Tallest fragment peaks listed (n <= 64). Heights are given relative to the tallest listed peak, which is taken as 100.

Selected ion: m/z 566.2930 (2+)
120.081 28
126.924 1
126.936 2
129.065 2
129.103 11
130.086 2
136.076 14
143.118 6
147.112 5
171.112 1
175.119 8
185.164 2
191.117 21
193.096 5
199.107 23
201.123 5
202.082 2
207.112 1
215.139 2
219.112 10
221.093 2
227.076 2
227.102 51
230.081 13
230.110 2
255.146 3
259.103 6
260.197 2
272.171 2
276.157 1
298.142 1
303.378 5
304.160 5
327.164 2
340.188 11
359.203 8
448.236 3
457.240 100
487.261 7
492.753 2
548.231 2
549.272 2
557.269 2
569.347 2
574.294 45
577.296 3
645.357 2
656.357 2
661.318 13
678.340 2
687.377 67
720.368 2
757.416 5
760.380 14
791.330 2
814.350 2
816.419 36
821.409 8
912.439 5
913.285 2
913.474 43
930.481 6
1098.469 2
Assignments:
175.119: y1
272.171: y2
359.203: y3
487.261: y4
574.294: y5
687.377: y6
816.419: y7
913.474: y8
457.240: y8^2+
492.753: y9^2+
219.112: b2
255.146: y2-NH3
557.269: y5-NH3
448.236: y8-H2O^2+
191.117: a2
199.107: int PE-CO
201.123: int IS
227.102: int PE
340.188: int PEI
120.081: imm. F
Best hit: FAPEISQSPR
ID confidence: 0.99
Formula: C50H78N14O16; Precursor error: -0.5 ppm; Share of listed intensity explained: 73%; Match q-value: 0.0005; Measured neutral mass: 1130.571 Da; Order not shown by the fragments: none

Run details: Digestion enzyme: trypsin. Note that fragmentation was by HCD.